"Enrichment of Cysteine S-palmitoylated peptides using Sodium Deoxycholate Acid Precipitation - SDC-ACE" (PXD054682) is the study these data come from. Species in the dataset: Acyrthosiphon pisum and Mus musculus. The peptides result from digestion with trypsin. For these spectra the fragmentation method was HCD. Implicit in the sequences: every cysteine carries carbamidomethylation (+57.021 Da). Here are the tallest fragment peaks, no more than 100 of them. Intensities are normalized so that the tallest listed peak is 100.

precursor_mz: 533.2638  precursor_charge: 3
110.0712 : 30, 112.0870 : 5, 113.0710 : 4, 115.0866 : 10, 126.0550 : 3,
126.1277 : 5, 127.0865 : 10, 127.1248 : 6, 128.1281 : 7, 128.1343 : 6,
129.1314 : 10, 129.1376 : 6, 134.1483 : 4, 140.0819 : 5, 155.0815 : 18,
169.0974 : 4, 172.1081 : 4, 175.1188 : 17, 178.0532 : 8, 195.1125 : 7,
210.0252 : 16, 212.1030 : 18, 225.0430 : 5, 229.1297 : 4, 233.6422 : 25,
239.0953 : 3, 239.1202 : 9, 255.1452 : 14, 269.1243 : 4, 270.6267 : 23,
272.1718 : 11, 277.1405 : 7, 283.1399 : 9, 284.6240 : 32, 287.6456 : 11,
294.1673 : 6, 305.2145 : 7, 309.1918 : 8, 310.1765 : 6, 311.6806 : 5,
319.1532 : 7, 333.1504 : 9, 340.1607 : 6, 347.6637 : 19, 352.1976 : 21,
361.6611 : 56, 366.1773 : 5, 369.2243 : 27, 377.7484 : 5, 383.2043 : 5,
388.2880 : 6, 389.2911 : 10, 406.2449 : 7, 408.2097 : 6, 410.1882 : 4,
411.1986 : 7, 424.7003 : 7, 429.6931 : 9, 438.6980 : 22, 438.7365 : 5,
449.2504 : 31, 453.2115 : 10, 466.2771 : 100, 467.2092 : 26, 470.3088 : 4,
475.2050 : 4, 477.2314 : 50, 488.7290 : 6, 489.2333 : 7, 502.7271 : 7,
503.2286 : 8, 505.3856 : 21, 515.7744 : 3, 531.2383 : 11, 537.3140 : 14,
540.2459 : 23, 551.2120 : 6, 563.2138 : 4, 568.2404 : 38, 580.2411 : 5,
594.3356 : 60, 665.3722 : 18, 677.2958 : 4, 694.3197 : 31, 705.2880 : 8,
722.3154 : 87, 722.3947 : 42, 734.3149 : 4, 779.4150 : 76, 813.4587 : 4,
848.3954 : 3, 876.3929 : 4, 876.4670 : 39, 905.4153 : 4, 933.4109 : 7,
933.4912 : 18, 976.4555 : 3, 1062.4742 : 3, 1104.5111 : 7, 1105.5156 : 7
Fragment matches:
110.0712,imm H
112.0870,imm R-NH3
127.0865,PG-CO internal
155.0815,PG internal
169.0974,AP internal
175.1188,y1
195.1125,PP internal
212.1030,GPG internal
233.6422,y4²⁺
255.1452,y2-NH3
269.1243,GPGG internal
272.1718,y2
277.1405,b2-NH3
283.1399,PGGA internal
284.6240,b5²⁺
294.1673,b2
333.1504,b6²⁺
340.1607,PGGAG internal
352.1976,y3-NH3
361.6611,b7²⁺
366.1773,PGPGG internal
369.2243,y3
408.2097,b4
410.1882,b8²⁺
411.1986,PGGAGA internal
429.6931,b9-H2O²⁺
438.6980,b9²⁺
438.7365,y10²⁺
449.2504,y4-NH3
466.2771,y4
467.2092,b10²⁺
502.7271,b11²⁺
503.2286,b11²⁺ 13C
515.7744,y12²⁺
531.2383,b12²⁺
537.3140,y5
540.2459,a5
551.2120,b5-NH3
568.2404,b5
594.3356,y6
665.3722,y7
694.3197,a7
705.2880,b7-NH3
722.3154,b7
722.3947,y8
779.4150,y9
848.3954,a9
876.3929,b9
876.4670,y10
905.4153,a10
933.4109,b10
933.4912,y11
Putative peptide: HRGGCPGPGGAGAPPPR, probability 0.99
Formula: C66H104N26O19S
Theoretical neutral mass: 1596.7692 Da
Error: +0.2 ppm
Matched intensity: 73%
Backbone bonds with an ion: 14 of 16
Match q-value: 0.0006
Protein match: Phosphatidate cytidylyltransferase 1 (Cds1, P98191)
Protein's organism: Mus musculus
Order taken from the database: H1-R2